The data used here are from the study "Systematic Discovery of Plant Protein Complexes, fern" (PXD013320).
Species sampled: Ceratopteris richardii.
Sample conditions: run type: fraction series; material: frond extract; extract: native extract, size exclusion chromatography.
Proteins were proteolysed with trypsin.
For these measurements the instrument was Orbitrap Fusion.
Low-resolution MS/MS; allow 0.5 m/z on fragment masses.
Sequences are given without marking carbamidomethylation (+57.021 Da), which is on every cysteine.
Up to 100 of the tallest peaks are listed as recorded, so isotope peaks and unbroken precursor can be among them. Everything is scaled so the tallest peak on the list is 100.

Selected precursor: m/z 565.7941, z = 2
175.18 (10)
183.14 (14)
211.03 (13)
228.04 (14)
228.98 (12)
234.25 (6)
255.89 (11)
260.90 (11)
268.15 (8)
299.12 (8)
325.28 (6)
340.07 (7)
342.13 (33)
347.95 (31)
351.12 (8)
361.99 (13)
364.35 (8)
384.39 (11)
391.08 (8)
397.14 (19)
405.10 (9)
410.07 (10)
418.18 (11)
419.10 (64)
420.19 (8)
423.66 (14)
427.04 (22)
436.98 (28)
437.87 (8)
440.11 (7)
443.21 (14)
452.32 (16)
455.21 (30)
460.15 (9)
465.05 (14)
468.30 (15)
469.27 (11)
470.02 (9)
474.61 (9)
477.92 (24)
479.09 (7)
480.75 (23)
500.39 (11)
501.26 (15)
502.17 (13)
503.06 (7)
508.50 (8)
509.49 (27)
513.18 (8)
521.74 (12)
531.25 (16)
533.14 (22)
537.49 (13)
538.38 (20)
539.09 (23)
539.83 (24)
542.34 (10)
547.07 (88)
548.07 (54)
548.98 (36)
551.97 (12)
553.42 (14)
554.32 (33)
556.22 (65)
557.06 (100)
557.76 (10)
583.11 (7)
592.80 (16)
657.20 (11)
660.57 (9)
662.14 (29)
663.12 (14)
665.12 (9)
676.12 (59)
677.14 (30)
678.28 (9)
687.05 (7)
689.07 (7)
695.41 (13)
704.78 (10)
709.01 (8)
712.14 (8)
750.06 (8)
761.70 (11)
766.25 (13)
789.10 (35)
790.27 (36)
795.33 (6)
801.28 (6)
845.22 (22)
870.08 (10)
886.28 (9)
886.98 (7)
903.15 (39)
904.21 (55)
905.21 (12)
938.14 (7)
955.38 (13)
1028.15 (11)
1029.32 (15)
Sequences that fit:
1. LNNLQEASGGK [confident]
Formula: C46H79N15O18
Share of listed intensity explained: 28%
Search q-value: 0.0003
Protein: Acetyltransferase component of pyruvate dehydrogenase complex (KP509_04G008900, A0A8T2USI9)
Protein positions: 374-384
Neutral mass: 1129.574 Da
Matched peaks: 260.90 y3 +GGK, 347.95 y4 +S, 419.10 y5 +A, 548.07 y6 +E, 676.12 y7 +Q, 789.10 y8 +L, 903.15 y9 +N, 228.04 b2 +LN, 342.13 b3 +N, 455.21 b4 +L, 583.11 b5 +Q, 712.14 b6 +E, 211.03 b2-NH3, 436.98 b4-H2O, 766.25 b7-NH3, 427.04 a4, 420.19 y5+i, 437.87 b4-H2O+i, 677.14 y7+i